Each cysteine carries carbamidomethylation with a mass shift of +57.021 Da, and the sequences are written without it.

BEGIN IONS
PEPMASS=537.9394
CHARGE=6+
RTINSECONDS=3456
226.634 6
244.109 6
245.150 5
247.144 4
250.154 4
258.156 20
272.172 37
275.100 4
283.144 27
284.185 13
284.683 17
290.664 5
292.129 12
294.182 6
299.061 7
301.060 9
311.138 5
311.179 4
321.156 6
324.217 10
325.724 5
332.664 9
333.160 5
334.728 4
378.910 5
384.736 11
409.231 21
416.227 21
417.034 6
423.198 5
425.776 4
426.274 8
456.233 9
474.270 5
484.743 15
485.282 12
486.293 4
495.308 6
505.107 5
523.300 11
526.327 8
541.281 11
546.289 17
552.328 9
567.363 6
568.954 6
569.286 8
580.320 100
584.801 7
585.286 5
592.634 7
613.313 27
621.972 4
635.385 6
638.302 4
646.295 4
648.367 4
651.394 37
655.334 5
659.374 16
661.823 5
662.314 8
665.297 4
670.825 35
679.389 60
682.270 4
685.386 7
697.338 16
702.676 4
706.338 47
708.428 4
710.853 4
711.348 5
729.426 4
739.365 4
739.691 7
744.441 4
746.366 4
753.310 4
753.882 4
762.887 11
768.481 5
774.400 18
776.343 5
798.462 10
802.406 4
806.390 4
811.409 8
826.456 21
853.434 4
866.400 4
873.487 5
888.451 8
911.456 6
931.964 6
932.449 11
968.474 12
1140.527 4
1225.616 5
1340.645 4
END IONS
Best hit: RTPPAGVFYQGWSATPIAN[Ammonia-loss]GSLGHDIHHPR, probability 75%
Peaks accounted for: 272.172 y2, 409.231 y3, 546.289 y4, 659.374 y5, 774.400 y6, 911.456 y7, 456.233 y7++, 968.474 y8, 484.743 y8++, 541.281 y9++, 584.801 y10++, 1225.616 y11, 613.313 y11++, 661.823 y12++, 697.338 y13++, 753.882 y14++, 802.406 y15++, 568.954 y16+++, 888.451 y17++, 592.634 y17+++, 931.964 y18++, 702.676 y20+++, 258.156 b2, 226.634 b4++, 523.300 b5, 580.320 b6, 290.664 b6++, 679.389 b7, 826.456 b8, 552.328 a6, 651.394 a7, 798.462 a8, 244.109 int. GW, 247.144 int. VF, 283.144 int. FY-CO, 292.129 int. YQ, 311.138 int. FY, 423.198 int. LGHD, 569.286 y16+++ isotope

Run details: The digestion used trypsin. Which instrument and fragmentation? Q Exactive HF-X and HCD.